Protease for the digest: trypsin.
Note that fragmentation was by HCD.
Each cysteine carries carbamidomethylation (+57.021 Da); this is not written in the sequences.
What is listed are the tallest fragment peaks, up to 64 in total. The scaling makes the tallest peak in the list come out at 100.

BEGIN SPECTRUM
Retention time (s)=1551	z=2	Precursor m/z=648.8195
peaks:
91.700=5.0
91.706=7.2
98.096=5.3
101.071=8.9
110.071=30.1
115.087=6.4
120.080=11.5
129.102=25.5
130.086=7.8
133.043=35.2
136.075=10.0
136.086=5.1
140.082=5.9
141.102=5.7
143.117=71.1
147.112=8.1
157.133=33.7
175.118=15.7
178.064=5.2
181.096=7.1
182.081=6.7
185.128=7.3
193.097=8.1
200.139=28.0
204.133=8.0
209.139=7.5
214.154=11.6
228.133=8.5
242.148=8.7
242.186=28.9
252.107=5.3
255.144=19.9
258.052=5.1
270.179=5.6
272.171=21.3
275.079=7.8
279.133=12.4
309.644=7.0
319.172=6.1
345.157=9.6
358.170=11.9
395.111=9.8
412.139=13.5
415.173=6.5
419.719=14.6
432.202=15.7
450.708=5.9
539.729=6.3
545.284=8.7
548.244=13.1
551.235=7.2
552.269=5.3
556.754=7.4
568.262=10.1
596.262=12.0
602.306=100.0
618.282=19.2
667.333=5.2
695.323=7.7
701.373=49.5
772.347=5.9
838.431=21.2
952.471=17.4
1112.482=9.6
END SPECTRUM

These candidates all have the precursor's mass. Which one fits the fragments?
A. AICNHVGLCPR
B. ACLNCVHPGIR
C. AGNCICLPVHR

Answer: A

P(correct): 99%
Interpreted peaks: 110.071 [H immonium], 133.043 [C(cam) immonium], 157.133 [a2], 175.118 [y1], 185.128 [b2], 252.107 [int NH], 255.144 [y2-NH3], 270.179 [int VGL], 272.171 [y2], 275.079 [int CN], 345.157 [b3], 412.139 [int CNH], 415.173 [y3-NH3], 419.719 [y7++], 432.202 [y3], 545.284 [y4], 548.244 [y9-NH3++], 556.754 [y9++], 568.262 [a5], 596.262 [b5], 602.306 [y5], 667.333 [a6], 695.323 [b6], 701.373 [y6], 838.431 [y7], 952.471 [y8]